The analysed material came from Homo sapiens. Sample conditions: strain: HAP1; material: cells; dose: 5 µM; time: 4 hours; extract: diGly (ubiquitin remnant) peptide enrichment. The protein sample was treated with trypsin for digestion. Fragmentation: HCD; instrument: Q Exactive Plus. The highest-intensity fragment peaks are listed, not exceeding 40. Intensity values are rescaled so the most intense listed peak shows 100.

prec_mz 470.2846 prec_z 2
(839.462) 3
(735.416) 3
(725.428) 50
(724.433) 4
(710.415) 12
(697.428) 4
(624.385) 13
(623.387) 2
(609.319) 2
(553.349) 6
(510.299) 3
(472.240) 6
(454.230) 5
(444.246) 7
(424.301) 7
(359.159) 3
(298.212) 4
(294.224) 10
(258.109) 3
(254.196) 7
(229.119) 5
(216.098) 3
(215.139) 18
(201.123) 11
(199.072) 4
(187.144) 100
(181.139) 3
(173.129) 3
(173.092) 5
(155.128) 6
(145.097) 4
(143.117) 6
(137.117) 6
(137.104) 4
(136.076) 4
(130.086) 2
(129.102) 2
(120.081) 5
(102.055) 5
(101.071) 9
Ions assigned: y1 +K(+8) 155.128; y2 +V 254.196; y4 +GL 424.301; y5 +E 553.349; y6 +A 624.385; y7 +T 725.428; b2 +TL 215.139; y1-H2O 137.117; a2 187.144; int. TA-CO 145.097; int. TA 173.092; int. AEG 258.109; int. TAEG 359.159; imm E 102.055
Candidate: TLTAEGLVK(+8) [99%]
Modifications: a heavy SILAC label on K9
Elemental formula: C35[13C]6H74N8[15N]2O14
Calculated mass: 938.5528 Da
Share of listed intensity explained: 65%
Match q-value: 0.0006
Species: Homo sapiens
Order not fixed by the main ion series: T1-L2, G6-L7